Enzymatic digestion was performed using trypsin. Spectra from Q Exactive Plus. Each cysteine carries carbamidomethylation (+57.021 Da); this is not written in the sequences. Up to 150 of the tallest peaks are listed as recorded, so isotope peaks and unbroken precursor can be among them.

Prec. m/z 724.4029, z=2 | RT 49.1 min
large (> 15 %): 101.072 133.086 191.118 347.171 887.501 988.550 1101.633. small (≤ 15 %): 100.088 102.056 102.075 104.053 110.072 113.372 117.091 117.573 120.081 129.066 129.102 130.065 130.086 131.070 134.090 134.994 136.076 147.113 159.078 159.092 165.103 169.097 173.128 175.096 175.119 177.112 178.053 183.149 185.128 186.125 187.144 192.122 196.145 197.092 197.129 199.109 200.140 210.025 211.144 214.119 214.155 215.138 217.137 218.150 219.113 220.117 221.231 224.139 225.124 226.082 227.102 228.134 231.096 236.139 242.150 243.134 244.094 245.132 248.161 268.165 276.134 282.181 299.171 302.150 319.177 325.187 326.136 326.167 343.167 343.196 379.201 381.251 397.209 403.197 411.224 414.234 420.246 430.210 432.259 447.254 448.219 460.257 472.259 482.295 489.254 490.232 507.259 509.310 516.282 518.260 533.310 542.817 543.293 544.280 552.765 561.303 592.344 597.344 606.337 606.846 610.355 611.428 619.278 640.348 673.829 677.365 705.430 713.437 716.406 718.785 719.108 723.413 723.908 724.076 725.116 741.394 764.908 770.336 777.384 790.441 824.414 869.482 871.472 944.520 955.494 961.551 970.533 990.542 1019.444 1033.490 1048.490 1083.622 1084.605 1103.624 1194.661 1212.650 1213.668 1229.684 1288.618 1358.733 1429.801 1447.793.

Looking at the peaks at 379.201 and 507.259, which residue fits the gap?
Gap of 128.058 observed, consistent with residue mass 128.059 for glutamine (Q).

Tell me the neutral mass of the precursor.
Subtract 1.00728 from the m/z and multiply the result by 2: 1446.791 Da.

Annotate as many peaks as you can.
- 147.113: y(1)
- 248.161: y(2)
- 379.201: y(3)
- 507.259: y(4)
- 677.365: y(6)
- 790.441: y(7)
- 887.501: y(8)
- 988.550: y(9)
- 1101.633: y(10)
- 1229.684: y(11)
- 219.113: b(2)
- 347.171: b(3)
- 460.257: b(4)
- 561.303: b(5)
- 129.102: y(1)-H2O
- 130.086: y(1)-NH3
- 489.254: y(4)-H2O
- 490.232: y(4)-NH3
- 970.533: y(9)-H2O
- 1083.622: y(10)-H2O
- 1084.605: y(10)-NH3
- 543.293: b(5)-H2O
- 544.280: b(5)-NH3
- 640.348: b(6)-H2O
- 191.118: a(2)
- 319.177: a(3)
- 432.259: a(4)
- 533.310: a(5)
- 1447.793: precursor
- 183.149: PI-CO internal
- 185.128: IA internal
- 187.144: LT-CO internal
- 197.129: LT-H2O internal
- 199.109: TP internal
- 200.140: VQ-CO internal
- 211.144: PI internal
- 214.155: QL-CO internal
- 215.138: LT internal
- 228.134: VQ internal
- 242.150: QL internal
- 276.134: FQ internal
- 282.181: PIA internal
- 299.171: AVQ internal
- 325.187: QLT-H2O internal
- 343.196: QLT internal
- 381.251: PIAV internal
- 430.210: AVQM internal
- 509.310: PIAVQ internal
- 101.072: immonium Q
- 104.053: immonium M
- 120.081: immonium F
- 102.075: immonium Q isotope
- 192.122: a(2) isotope
- 220.117: b(2) isotope

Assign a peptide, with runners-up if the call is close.
* AFQLTPIAVQMTK - 99%